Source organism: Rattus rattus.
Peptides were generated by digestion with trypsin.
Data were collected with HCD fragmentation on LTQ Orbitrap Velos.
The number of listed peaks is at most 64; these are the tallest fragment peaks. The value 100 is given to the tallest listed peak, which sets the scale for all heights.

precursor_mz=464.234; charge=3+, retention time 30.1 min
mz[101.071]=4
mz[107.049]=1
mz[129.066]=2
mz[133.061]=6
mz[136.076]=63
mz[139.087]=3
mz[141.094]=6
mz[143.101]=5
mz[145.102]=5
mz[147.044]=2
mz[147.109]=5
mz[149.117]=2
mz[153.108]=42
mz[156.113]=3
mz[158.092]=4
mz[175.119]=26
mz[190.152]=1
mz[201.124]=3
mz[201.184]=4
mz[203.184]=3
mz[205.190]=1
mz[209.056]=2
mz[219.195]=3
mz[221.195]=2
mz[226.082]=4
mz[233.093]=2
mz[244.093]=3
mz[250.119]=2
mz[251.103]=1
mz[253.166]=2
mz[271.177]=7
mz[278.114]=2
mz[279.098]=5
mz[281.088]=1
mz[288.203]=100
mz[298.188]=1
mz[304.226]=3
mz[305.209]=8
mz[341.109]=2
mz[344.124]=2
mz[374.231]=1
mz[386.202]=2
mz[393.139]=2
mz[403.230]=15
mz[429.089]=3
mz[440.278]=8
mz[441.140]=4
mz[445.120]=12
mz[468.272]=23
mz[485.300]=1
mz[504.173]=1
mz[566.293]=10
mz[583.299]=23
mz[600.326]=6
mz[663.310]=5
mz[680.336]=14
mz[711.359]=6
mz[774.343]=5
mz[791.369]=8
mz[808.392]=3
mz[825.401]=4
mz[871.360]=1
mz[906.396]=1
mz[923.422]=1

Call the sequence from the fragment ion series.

Charge 3+ and m/z 464.234 put the neutral mass of the precursor at 1389.680 Da.

Here is the y series, read from the C-terminus and starting from water plus a proton (19.018):
y1 175.119: +156.101 = R
y2 288.203: +113.084 = L/I
y3 403.230: +115.027 = D
y4 566.293: +163.063 = Y
y5 680.336: +114.043 = N
y6 808.392: +128.056 = Q
y7 923.422: +115.030 = D
From the final y ion to the whole peptide (MH+): 467.27 = Y with the terminal +304.21

b series, reading in from the N-terminus, initial value a proton (1.007):
b1 468.272: +467.265 = Y with the terminal +304.21
b2 583.299: +115.027 = D
b3 711.359: +128.060 = Q
b4 825.401: +114.042 = N

The assignment is (itraq8)-YDQNYDIR, and calculation gives its mass as 1389.683 Da. The ladders do not distinguish L from I.

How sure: near certain, 99%
Fragment annotation: imm. Q at 101.071 | imm. Y at 136.076 | y1-NH3 at 158.092 | y1 at 175.119 | int. DQ at 244.093 | int. NY-CO at 250.119 | int. YD-CO at 251.103 | y2-NH3 at 271.177 | int. NY at 278.114 | int. YD at 279.098 | y2 at 288.203 | cleaved tag at 305.209 | y3-NH3 at 386.202 | int. NYD at 393.139 | y3 at 403.230 | a1 at 440.278 | b1 at 468.272 | y4 at 566.293 | b2 at 583.299 | y5-NH3 at 663.310 | y5 at 680.336 | b3 at 711.359 | y6-NH3 at 791.369 | y6 at 808.392 | b4 at 825.401 | y7-NH3 at 906.396 | y7 at 923.422